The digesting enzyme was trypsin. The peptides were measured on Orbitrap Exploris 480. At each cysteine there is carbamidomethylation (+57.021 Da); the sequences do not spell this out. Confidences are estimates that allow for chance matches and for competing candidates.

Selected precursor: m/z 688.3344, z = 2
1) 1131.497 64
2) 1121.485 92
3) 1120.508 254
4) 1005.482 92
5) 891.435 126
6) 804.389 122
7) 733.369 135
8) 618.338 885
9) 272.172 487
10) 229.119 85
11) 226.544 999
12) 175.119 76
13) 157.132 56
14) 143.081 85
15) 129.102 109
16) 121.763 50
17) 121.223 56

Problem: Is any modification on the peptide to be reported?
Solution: No modifications to list.

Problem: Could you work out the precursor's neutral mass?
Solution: From (m/z − 1.00728) × 2 we get 1374.654 Da.

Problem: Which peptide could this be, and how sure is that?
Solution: AAIDNSADPAQFR 0.99

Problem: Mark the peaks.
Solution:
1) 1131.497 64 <unassigned>
2) 1121.485 92 <unassigned>
3) 1120.508 254 <y10>
4) 1005.482 92 <y9>
5) 891.435 126 <y8>
6) 804.389 122 <y7>
7) 733.369 135 <y6>
8) 618.338 885 <y5>
9) 272.172 487 <unassigned>
10) 229.119 85 <internal ID>
11) 226.544 999 <unassigned>
12) 175.119 76 <y1>
13) 157.132 56 <unassigned>
14) 143.081 85 <b2>
15) 129.102 109 <unassigned>
16) 121.763 50 <unassigned>
17) 121.223 56 <unassigned>

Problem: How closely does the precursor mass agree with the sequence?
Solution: Calculated m/z 688.3337 implies an error of +1.1 ppm.

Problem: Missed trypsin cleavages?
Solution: Zero.

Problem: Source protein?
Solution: CCT-beta (FOMPIDRAFT_1169112, S8EZH2, Fomitopsis schrenkii), residues 137 to 149.

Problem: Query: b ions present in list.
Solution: b2.